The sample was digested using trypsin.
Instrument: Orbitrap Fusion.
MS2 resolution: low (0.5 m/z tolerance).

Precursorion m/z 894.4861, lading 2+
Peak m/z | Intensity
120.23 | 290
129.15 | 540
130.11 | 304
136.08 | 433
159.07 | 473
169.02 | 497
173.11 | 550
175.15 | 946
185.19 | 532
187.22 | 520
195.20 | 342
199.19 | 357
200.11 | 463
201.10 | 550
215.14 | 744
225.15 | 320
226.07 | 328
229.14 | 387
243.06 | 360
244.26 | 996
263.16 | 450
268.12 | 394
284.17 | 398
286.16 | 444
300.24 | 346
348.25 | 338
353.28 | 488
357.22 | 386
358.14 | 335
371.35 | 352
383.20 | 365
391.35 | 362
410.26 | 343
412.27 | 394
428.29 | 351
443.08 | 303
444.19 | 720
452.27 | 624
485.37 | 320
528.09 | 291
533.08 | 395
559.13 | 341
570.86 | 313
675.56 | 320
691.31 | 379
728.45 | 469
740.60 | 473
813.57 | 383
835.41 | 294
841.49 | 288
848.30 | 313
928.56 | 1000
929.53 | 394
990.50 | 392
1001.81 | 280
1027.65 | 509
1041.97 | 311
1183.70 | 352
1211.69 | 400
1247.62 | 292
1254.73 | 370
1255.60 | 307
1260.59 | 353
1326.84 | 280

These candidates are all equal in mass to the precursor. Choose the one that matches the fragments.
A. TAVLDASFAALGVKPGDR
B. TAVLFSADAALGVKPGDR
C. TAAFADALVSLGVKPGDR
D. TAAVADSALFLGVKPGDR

Candidate C: TAAFADALVSLGVKPGDR.

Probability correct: 99%
Annotation: y(1) (175.15); y(4) (444.19); y(7) (728.45); y(8) (841.49); y(9) (928.56); y(10) (1027.65); y(11) 2+ (570.86); y(12) (1211.69); y(13) (1326.84); b(2) (173.11); b(3) (244.26); b(4) (391.35); y(17)-H2O 2+ or y(17)-NH3 2+ (835.41); immonium F (120.23); y(9) M+1 (929.53)